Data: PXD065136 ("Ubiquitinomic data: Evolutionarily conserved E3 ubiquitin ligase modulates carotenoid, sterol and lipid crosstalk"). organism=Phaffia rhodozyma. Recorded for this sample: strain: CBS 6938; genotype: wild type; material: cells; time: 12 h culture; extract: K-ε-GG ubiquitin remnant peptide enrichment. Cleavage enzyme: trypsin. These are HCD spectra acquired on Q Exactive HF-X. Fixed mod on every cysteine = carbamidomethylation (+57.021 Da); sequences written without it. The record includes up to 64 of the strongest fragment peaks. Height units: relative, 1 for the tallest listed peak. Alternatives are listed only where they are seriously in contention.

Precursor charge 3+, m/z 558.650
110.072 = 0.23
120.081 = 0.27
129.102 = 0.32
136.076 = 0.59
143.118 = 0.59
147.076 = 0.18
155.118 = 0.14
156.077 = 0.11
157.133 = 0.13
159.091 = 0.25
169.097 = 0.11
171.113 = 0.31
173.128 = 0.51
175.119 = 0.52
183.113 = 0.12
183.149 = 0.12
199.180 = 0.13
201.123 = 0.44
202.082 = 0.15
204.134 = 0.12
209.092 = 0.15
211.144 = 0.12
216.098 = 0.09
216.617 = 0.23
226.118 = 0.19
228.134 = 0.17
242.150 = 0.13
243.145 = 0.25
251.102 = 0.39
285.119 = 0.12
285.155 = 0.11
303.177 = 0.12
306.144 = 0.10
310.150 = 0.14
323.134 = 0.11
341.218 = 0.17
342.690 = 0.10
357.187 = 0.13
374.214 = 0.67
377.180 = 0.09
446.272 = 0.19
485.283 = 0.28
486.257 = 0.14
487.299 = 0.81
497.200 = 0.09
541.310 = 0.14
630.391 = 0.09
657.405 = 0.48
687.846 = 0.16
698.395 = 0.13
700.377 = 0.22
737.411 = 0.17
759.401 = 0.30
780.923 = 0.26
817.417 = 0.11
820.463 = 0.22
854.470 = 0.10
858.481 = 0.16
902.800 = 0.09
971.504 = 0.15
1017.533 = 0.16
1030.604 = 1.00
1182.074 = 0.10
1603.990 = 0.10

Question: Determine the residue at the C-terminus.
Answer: R = arginine.

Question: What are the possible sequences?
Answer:
1. LSSNNKPLYVALAQR	firm

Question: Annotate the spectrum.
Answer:
175.119: y1+
303.177: y2+
374.214: y3+
487.299: y4+
657.405: y6+
820.463: y7+
1030.604: y9+
737.411: y13++
780.923: y14++
201.123: b2+
854.470: b8+
1017.533: b9+
357.187: y3-NH3+
541.310: y5-NH3+
183.113: b2-H2O+
173.128: a2+
143.118: internal VA-CO
171.113: internal VA
183.149: internal PL-CO
202.082: internal SN
211.144: internal PL
243.145: internal NK
136.076: imm. Y